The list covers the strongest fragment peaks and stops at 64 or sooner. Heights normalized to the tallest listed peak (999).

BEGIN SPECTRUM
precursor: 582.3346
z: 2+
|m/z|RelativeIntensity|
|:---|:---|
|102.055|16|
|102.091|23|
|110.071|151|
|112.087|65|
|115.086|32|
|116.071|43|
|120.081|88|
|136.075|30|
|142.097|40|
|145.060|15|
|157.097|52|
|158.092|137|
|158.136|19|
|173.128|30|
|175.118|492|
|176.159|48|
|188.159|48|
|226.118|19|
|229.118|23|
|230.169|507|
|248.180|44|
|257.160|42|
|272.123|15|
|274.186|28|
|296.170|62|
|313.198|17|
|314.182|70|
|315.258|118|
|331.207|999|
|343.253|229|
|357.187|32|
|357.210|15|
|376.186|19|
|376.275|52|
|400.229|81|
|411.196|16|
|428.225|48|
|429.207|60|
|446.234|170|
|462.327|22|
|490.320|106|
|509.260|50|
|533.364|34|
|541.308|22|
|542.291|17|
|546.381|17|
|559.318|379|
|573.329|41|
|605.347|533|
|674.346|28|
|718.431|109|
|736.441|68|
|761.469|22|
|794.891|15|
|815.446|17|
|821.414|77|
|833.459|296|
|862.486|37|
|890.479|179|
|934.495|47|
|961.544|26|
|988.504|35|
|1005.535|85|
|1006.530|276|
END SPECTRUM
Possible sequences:
- (tmt)-LFDLN(deam)GVR	firm
Calculated monoisotopic mass: 1162.6549 Da
Error: -0.2 ppm
Matched intensity: 77%
Bond coverage: 7 of 7
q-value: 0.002
Peak labels:
m/z 175.118: y1
m/z 274.186: y2
m/z 331.207: y3
m/z 446.234: y4
m/z 559.318: y5
m/z 674.346: y6
m/z 821.414: y7
m/z 343.253: b1
m/z 490.320: b2
m/z 605.347: b3
m/z 718.431: b4
m/z 833.459: b5
m/z 890.479: b6
m/z 158.092: y1-17
m/z 257.160: y2-17
m/z 313.198: y3-18
m/z 314.182: y3-17
m/z 428.225: y4-18
m/z 429.207: y4-17
m/z 542.291: y5-17
m/z 815.446: b5-18
m/z 315.258: a1
m/z 462.327: a2
m/z 862.486: a6
m/z 573.329: parent-18^2
m/z 157.097: int. GV
m/z 229.118: int. DL
m/z 272.123: int. N(deam)GV
m/z 376.186: int. FDL
m/z 112.087: imm. R-17
m/z 120.081: imm. F
m/z 230.169: cleaved tag

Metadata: The sample material stems from Nematostella vectensis. The sample: material: decellularized mesoglea (extracellular matrix). The proteins were cleaved with trypsin. Spectrometer: Q Exactive.